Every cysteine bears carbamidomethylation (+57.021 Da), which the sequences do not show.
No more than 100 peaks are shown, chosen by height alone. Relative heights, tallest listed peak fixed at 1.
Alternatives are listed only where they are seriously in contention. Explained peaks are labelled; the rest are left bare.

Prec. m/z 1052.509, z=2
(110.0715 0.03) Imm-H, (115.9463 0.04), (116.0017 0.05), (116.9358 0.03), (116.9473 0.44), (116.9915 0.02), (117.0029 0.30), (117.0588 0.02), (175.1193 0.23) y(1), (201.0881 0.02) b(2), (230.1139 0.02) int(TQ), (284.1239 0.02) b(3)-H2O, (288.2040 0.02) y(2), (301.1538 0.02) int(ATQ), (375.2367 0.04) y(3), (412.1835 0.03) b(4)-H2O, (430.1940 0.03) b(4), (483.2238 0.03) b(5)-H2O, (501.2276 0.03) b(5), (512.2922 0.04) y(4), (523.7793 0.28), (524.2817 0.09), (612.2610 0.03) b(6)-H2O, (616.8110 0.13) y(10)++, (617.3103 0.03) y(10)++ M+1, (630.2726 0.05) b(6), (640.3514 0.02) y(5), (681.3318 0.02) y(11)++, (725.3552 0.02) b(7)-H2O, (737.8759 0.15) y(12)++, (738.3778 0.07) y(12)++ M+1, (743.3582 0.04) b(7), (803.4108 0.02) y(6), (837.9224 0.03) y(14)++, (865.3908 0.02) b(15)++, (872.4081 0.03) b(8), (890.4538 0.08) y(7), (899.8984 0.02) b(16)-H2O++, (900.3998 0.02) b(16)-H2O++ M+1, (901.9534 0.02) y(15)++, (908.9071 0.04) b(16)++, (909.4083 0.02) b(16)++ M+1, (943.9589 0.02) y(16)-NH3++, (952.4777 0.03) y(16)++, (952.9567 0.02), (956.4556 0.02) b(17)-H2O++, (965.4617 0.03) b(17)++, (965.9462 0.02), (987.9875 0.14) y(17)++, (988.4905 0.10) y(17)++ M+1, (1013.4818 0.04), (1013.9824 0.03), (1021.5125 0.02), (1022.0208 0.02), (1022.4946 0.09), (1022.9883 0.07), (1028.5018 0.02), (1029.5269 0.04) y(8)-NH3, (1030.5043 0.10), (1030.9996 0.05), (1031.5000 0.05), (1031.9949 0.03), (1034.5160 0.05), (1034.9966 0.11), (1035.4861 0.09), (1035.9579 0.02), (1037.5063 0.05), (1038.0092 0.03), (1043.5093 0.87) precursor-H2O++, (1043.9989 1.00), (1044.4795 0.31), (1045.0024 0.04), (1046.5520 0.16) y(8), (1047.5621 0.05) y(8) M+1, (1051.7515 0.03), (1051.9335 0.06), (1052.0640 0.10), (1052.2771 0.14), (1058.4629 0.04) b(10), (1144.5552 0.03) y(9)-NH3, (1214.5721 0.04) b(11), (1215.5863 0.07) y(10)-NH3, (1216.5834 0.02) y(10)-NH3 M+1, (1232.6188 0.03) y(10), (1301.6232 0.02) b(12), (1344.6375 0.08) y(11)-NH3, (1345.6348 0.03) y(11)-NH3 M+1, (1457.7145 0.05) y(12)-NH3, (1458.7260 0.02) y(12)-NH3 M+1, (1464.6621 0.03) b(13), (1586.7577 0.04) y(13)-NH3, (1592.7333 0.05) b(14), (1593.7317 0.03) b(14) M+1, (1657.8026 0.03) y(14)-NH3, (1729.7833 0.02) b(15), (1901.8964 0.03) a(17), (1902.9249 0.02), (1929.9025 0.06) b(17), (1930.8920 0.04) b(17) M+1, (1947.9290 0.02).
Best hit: EATQAEIEADRSYQHSLR - firm
PTMs: none
Cleavages seen: 16 of 17
Measured neutral mass: 2103.003 Da
Residues the ladder does not order: A9-D10

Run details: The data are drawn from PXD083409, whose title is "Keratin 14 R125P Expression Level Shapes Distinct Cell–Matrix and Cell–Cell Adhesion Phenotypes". Biological source: Homo sapiens. Conditions of this sample: material: integrin adhesion complexes from keratinocytes; time: 72 h culture; extract: DTBP-crosslinked integrin adhesion complex isolation, in-gel trypsin digestion. Protein digestion was performed with trypsin. Acquisition was done on Q Exactive HF.